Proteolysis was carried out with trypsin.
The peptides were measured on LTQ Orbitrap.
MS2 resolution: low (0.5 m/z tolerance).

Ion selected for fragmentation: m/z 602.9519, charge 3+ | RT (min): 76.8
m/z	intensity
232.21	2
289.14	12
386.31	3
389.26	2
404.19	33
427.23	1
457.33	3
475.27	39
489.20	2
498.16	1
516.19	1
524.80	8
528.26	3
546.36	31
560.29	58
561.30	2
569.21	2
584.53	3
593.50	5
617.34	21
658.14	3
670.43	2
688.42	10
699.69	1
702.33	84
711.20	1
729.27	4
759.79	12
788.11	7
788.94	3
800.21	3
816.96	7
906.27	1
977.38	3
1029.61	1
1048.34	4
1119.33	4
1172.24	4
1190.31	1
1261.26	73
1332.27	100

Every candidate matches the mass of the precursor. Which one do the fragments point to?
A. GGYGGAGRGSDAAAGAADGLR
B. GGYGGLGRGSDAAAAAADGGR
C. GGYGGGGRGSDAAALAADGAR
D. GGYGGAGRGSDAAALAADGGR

B
Matched fragment ions of the b and y series: 1 for A, 20 for B, 3 for C and 11 for D.

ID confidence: 0.99
Fragment matches: y2 = 232.21 | y3 = 289.14 | y4-H2O = 386.31 | y4 = 404.19 | y5-H2O = 457.33 | y5 = 475.27 | b12++ = 524.80 | y6-H2O = 528.26 | y6 = 546.36 | b13++ = 560.29 | y7 = 617.34 | y8 = 688.42 | b17++ = 702.33 | b18++ = 759.79 | b20++ = 816.96 | b11 = 977.38 | b12 = 1048.34 | b13 = 1119.33